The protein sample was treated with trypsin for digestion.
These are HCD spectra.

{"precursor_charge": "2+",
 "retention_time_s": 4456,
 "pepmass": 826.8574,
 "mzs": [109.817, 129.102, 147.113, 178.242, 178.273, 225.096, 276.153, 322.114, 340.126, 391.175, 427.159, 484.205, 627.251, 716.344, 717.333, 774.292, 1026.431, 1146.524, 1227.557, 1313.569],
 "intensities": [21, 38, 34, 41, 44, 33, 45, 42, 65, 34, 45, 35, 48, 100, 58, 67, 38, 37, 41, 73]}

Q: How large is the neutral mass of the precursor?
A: Applying (m/z − 1.00728) × 2 yields 1651.700 Da.

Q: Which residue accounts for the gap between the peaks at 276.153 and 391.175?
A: The spacing comes out at 115.022. That corresponds to aspartate (D), residue mass 115.027.

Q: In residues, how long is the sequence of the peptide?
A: A total of 14 residues.

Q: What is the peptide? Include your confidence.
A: DSHSAEFYPDIDEK
Est. probability: 99%

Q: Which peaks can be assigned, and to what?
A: y1-H2O = 129.102; y1 = 147.113; int SH = 225.096; y2 = 276.153; b3-H2O = 322.114; b3 = 340.126; y3 = 391.175; b4 = 427.159; y6 = 716.344; b7 = 774.292; y11 = 1313.569

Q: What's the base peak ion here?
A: That peak, m/z 716.344, is y6: the last 6 residues (PDIDEK), charge 1+.

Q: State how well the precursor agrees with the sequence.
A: Error in ppm: 0.0 (calculated m/z 826.8574).

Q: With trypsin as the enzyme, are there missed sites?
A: None present.

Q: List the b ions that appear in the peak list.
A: b3, b4 and b7.